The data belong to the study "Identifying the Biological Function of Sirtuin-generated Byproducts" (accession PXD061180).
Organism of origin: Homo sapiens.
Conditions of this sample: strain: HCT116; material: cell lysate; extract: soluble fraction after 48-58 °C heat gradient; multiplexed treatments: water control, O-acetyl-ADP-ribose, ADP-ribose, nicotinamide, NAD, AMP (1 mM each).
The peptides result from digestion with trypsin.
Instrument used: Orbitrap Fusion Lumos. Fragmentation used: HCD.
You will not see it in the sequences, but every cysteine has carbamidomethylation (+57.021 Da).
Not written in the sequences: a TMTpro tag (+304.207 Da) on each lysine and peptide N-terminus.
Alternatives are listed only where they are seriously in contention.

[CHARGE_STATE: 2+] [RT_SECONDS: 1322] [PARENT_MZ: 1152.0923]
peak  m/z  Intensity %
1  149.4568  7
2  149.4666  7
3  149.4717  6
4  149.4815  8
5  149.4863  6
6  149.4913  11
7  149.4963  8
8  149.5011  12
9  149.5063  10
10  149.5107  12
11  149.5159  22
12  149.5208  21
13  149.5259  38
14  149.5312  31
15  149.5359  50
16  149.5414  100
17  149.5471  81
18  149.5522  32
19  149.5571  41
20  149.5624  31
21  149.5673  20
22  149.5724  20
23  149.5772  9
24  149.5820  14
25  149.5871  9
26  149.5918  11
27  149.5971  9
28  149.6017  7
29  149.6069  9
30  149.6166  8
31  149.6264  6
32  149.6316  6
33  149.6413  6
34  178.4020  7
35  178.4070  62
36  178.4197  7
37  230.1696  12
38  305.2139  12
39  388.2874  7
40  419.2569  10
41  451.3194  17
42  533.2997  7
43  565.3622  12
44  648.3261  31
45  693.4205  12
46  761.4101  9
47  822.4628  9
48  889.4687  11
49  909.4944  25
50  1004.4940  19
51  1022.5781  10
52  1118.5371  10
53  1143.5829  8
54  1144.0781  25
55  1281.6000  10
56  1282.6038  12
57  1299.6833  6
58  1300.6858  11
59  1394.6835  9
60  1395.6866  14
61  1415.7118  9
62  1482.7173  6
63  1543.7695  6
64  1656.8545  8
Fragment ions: 451.32 = y1 +K | 565.36 = y2 +N | 693.42 = y3 +Q | 822.46 = y4 +E | 909.49 = y5 +S | 1022.58 = y6 +L | 1299.68 = y8 +NY | 419.26 = b1 +N | 533.30 = b2 +N | 648.33 = b3 +D | 761.41 = b4 +L | 889.47 = b5 +Q | 1004.49 = b6 +D | 1118.54 = b7 +N | 1281.60 = b8 +Y | 1394.68 = b9 +L | 1143.58 = parent-NH3^2 | 305.21 = whole tag | 1282.60 = b8 13C | 1395.69 = b9 13C
Interpretation: NNDLQDNYLSEQNK
Confidence: secure
Chemical formula: C85[13C]14H157N23[15N]4O35 | Error: +0.6 ppm | Explained intensity: 23% | Cleavages seen: 13 of 13 | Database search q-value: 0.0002 | Protein: Leucine zipper protein 1 (LUZP1, Q86V48) | Protein's organism: Homo sapiens | Neutral mass: 2302.170 Da | Residues whose order the peaks leave open: none